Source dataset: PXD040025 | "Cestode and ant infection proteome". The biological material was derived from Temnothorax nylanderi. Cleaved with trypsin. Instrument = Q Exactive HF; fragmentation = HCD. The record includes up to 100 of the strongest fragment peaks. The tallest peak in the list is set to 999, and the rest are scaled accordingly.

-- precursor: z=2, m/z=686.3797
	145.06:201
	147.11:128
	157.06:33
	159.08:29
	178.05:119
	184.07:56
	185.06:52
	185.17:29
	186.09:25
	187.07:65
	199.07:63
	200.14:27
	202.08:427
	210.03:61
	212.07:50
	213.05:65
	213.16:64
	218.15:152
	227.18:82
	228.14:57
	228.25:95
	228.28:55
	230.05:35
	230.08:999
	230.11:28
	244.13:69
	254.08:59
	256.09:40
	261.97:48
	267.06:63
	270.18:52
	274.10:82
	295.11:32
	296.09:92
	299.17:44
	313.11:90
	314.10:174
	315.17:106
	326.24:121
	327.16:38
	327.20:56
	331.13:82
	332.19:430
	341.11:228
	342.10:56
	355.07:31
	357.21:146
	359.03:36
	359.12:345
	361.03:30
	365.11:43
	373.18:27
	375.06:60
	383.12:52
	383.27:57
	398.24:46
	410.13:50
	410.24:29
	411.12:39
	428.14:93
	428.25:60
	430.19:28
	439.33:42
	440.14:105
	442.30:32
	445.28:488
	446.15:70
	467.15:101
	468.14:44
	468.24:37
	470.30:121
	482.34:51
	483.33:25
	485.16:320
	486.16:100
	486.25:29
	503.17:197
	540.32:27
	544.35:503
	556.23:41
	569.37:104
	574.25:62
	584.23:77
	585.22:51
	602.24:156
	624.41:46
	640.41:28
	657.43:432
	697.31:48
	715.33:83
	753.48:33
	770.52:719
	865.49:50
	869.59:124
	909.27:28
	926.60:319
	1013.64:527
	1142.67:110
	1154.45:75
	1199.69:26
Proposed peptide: [Carbamidomethyl]-DGESGVLIVLNAK [uncertain, 50%]; alternatively D[Carbamidomethyl]GESGVLIVLNAK [outside chance, 35%]
Ion assignments for the leading candidate: {"145.06": "a1", "147.11": "y1", "159.08": "int. GE-CO", "185.17": "int. VL-CO", "186.09": "int. NA", "187.07": "int. GE", "200.14": "y2-H2O", "202.08": "a2", "212.07": "b2-H2O", "213.16": "int. VL", "218.15": "y2", "227.18": "int. LI", "228.14": "int. LN", "230.08": "b2", "244.13": "int. SGV", "256.09": "int. GES-H2O", "270.18": "int. GVL", "274.10": "int. GES", "299.17": "int. LNA", "315.17": "y3-NH3", "326.24": "int. VLI", "327.20": "int. VLN", "331.13": "a3", "332.19": "y3", "341.11": "b3-H2O", "357.21": "int. SGVL", "359.12": "b3", "383.27": "int. GVLI", "398.24": "int. VLNA", "428.14": "b4-H2O", "428.25": "y4-NH3", "439.33": "int. LIVL", "445.28": "y4", "446.15": "b4", "485.16": "b5-H2O", "503.17": "b5", "544.35": "y5", "574.25": "a6", "584.23": "b6-H2O", "602.24": "b6", "640.41": "y6-NH3", "657.43": "y6", "697.31": "b7-H2O", "715.33": "b7", "753.48": "y7-NH3", "770.52": "y7", "869.59": "y8", "926.60": "y9", "1013.64": "y10", "1142.67": "y11", "1199.69": "y12"}